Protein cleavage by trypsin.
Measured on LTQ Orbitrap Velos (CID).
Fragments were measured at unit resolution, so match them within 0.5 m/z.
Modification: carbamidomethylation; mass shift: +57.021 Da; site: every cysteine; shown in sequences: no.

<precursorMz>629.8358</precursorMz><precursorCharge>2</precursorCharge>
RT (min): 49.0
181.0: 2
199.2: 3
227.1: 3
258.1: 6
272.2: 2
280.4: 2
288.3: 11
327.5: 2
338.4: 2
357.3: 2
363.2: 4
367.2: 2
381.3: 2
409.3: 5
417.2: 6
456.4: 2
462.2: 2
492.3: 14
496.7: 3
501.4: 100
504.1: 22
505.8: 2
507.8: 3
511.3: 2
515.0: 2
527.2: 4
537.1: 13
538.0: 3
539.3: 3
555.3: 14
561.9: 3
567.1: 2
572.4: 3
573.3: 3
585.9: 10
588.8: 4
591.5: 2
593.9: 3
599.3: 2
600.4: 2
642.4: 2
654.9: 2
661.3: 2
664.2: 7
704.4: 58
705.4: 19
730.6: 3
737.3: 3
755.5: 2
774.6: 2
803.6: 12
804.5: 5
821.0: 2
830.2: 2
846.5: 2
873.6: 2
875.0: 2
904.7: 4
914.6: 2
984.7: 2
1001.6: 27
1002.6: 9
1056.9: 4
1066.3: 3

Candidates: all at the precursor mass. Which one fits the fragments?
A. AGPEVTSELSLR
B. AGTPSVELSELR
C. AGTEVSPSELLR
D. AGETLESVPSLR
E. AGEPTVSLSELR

AGEPTVSLSELR, choice E.

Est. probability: 99%
Fragment annotation: y2 +LR at 288.3, y3 +E at 417.2, y4 +S at 504.1, y6 +SL at 704.4, y7 +V at 803.6, y8 +T at 904.7, y9 +P at 1001.6, y9++ at 501.4, b3 +AGE at 258.1, b5 +PT at 456.4, b6 +V at 555.3, b7 +S at 642.4, b8 +L at 755.5, y5-H2O at 599.3, y9-H2O++ at 492.3, b8-H2O at 737.3, y6 isotope at 705.4, y7 isotope at 804.5, y9 isotope at 1002.6